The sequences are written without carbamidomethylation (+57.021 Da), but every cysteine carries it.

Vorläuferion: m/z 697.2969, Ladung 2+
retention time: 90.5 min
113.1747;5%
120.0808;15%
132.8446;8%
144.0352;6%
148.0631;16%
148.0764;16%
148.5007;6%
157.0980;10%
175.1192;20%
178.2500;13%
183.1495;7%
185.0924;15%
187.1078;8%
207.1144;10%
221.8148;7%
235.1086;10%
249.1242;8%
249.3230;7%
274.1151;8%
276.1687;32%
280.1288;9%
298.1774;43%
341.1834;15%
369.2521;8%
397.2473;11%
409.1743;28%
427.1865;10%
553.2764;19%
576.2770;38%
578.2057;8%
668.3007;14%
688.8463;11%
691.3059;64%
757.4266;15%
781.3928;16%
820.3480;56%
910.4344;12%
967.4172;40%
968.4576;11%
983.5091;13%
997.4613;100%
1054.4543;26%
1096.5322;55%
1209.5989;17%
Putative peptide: [-17.0265]-QEVSFEDGQDTR (99%)
PTMs: cyclisation to pyroglutamate on the N-terminus
Chemical formula: C57H84N16O25
Calculated monoisotopic mass: 1392.5794 Da
Precursor mass error: -0.1 ppm
Protein match: Hyaluronan/mRNA-binding protein domain-containing protein (vig-1, H2KYR1)
Observed mass: 1392.579 Da
What each peak is: 175.1192 -> y1, 276.1687 -> y2, 576.2770 -> y5, 691.3059 -> y6, 820.3480 -> y7, 967.4172 -> y8, 1054.4543 -> y9, 427.1865 -> b4, 409.1743 -> b4-H2O, 120.0808 -> imm F

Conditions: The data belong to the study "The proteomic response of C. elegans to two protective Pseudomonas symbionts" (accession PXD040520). Species of origin: Caenorhabditis elegans. Sample conditions: material: whole body; genotype: wild type; treatment: Escherichia coli OP50 (control); time: 12 h post L4 (young adult); medium: peptone-free medium plates. Digestion enzyme: trypsin. Peptides were fragmented with HCD and the spectra were recorded on Orbitrap Fusion Lumos.